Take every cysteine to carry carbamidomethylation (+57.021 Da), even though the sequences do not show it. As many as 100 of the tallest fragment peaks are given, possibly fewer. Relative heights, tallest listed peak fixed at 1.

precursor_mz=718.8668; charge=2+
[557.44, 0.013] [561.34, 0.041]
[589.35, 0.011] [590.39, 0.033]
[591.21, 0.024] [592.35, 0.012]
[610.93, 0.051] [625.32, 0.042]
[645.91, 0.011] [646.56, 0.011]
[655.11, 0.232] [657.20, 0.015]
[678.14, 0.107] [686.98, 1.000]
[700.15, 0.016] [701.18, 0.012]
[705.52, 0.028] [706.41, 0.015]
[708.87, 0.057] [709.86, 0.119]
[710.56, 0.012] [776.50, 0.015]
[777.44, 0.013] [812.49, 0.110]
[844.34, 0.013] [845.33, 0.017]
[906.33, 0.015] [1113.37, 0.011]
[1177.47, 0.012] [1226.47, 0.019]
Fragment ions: 625.32 is y5, 812.49 is b8, 709.86 is prec-H2O²⁺
Call: RPITSAADM(+15.99)AM(+15.99)LK (90%)
Elemental formula: C59H105N17O20S2 | Precursor error: +1.9 ppm | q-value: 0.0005 | Source protein: 2,3-diketo-L-gulonate-binding periplasmic protein YiaO (yiaO_4, A0A136WDE6) | Position in protein: 176-188 | Precursor neutral mass: 1435.719 Da

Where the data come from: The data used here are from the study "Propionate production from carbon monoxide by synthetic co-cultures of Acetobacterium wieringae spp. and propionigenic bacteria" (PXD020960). Species in the dataset: Acetobacterium wieringae and Anaerotignum neopropionicum DSM 3847. Recorded for this sample: strain: Acetobacterium wieringae strain JM + Anaerotignum neopropionicum DSM 3847; material: cell pellet; treatment: carbon monoxide with 20 mM acetate; medium: basal medium with 1 mM formate, 0.1 g/L yeast extract, 20 mM acetate, CO/N2/CO2 (50:30:20) headspace; time: day 15; extract: SDS lysate, in-gel trypsin digest; fraction: gel slice 3. The protein sample was treated with trypsin for digestion. Spectra from LTQ Orbitrap, fragmentation method CID. Fragment masses are of low resolution, good to about 0.5 m/z.